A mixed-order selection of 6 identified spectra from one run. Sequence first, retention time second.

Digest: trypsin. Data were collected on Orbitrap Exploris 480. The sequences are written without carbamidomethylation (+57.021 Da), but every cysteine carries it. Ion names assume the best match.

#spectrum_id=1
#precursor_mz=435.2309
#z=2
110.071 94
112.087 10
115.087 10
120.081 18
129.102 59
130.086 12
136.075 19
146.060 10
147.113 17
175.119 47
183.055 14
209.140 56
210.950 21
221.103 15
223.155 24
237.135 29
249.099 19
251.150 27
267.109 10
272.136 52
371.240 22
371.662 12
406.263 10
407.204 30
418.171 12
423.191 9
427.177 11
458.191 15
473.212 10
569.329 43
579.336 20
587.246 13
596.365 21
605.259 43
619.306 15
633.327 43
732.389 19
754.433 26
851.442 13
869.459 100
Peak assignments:
869.46 precursor
110.07 H immonium
129.10 y(1)-H2O
209.14 a(2)
633.33 y(5)
569.33 y(5)-CH4SO
237.14 b(2)
732.39 y(6)
147.11 y(1)
130.09 y(1)-NH3
423.19 y(3)
First choice: HVPLM[Oxidation]EK, probability 98%
Eluted at 32.8 min

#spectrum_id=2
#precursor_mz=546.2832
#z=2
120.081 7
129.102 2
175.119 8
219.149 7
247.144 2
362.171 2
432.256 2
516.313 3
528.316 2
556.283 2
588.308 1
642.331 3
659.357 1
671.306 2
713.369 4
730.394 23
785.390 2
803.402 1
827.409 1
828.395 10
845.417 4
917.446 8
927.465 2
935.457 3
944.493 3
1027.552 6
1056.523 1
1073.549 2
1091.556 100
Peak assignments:
1091.56 precursor
730.39 y(7)
828.40 y(8)-NH3
917.45 b(9)
175.12 y(1)
219.15 a(2)
120.08 F immonium
845.42 y(8)
713.37 y(7)-NH3
944.49 y(9)
642.33 y(6)-NH3
927.47 y(9)-NH3
362.17 b(3)
785.39 b(8)-NH3
247.14 b(2)
827.41 y(8)-H2O
659.36 y(6)
First choice: FVDAGGRVDR, probability 99%
Eluted at 37.4 min

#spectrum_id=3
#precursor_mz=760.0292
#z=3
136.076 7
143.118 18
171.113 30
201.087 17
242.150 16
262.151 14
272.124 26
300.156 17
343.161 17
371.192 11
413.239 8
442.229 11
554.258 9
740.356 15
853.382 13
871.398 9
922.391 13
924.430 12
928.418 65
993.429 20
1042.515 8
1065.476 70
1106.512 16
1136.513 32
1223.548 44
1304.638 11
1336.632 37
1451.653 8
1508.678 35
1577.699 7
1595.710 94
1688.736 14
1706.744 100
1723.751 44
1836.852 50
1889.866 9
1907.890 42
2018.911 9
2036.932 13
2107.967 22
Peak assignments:
1706.74 y(16)-NH3
1595.71 y(15)
1065.48 y(9)
928.42 y(8)
1836.85 y(17)
1223.55 y(11)
1907.89 y(18)
1336.63 y(12)
1508.68 y(14)
1136.51 y(10)
171.11 b(2)
272.12 internal-AAE
2107.97 y(20)
143.12 a(2)
343.16 internal-AAEA
201.09 internal-AE
242.15 b(3)
740.36 y(6)
262.15 y(2)
2036.93 y(19)
853.38 y(7)-H2O
442.23 b(5)
371.19 b(4)
871.40 y(7)
554.26 y(4)
2018.91 y(19)-H2O
1889.87 y(18)-H2O
1451.65 y(13)
1577.70 y(15)-H2O
136.08 Y immonium
First choice: VAAEAIQSGDLSAHGMSVYESR, probability 99%
Apparently also in the isolation window: IDAIIAGM[Oxidation]SPTEER (2+), giving b(3) 300.16, b(4) 413.24, y(8) 922.39, y(9) 993.43, y(10) 1106.51
Eluted at 54.6 min

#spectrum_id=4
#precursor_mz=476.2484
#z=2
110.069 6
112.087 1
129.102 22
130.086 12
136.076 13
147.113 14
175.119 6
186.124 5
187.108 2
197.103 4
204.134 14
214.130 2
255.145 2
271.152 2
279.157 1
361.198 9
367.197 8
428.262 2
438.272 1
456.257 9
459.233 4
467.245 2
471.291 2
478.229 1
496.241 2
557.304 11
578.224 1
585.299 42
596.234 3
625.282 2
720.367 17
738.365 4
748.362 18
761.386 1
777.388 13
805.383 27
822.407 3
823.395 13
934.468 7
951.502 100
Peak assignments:
585.30 b(5)
805.38 b(7)
129.10 y(1)-H2O
748.36 b(6)
720.37 a(6)
147.11 y(1)
204.13 y(2)
136.08 Y immonium
777.39 a(7)
130.09 y(1)-NH3
557.30 a(5)
456.26 b(4)
367.20 y(3)
186.12 y(2)-H2O
738.37 y(6)
197.10 b(2)-NH3
428.26 a(4)
187.11 y(2)-NH3
496.24 y(4)
214.13 b(2)
625.28 y(5)
467.25 precursor-H2O++
112.09 R-NH3 immonium
478.23 y(4)-H2O
First choice: GRLEEYGK, probability 99%
Eluted at 33.7 min

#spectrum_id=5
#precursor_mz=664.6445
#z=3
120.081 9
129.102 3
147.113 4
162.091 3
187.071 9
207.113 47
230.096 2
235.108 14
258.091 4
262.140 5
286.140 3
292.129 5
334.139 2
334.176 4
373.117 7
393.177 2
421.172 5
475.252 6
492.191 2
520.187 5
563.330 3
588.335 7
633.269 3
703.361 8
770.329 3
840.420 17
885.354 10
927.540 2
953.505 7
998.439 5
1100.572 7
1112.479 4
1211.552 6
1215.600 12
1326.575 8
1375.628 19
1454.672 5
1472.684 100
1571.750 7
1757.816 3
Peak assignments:
1472.68 y(13)
207.11 a(2)
1375.63 y(12)
840.42 y(8)
235.11 b(2)
1215.60 y(11)
120.08 F immonium
187.07 internal-GE
703.36 y(7)
588.34 y(6)
953.51 y(9)
1100.57 y(10)
1571.75 y(14)
373.12 internal-PCD
475.25 y(5)
292.13 b(3)
262.14 y(2)
520.19 internal-PCDF
421.17 b(4)
1454.67 y(13)-H2O
147.11 y(1)
258.09 internal-PC
770.33 internal-PCDFLH
286.14 internal-GEV
129.10 y(1)-H2O
1757.82 y(16)
633.27 internal-PCDFL
393.18 a(4)
334.14 internal-FGE
230.10 internal-PC-CO
First choice: SFGEVPCDFLHDIGGVDK, probability 99%
Eluted at 68.1 min

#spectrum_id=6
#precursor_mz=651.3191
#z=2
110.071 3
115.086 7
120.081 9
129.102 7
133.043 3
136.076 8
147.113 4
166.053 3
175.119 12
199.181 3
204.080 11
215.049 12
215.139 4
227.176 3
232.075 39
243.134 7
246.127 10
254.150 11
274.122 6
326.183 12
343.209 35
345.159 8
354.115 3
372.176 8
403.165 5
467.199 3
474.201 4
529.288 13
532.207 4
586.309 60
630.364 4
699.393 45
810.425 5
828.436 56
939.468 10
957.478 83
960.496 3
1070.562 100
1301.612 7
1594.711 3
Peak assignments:
1070.56 y(9)
957.48 y(8)
586.31 y(5)
828.44 y(7)
699.39 y(6)
232.08 b(2)
343.21 y(3)
529.29 y(4)
175.12 y(1)
326.18 y(3)-NH3
204.08 a(2)
939.47 y(8)-H2O
246.13 internal-CL-CO
345.16 b(3)
372.18 internal-LEE
243.13 internal-LE
274.12 internal-CL
810.43 y(7)-H2O
403.17 internal-CLE
215.14 internal-LE-CO
474.20 b(4)
532.21 internal-CLEE
133.04 C(cam) immonium
First choice: ACLEELGWPAR, probability 99%
Eluted at 61.1 min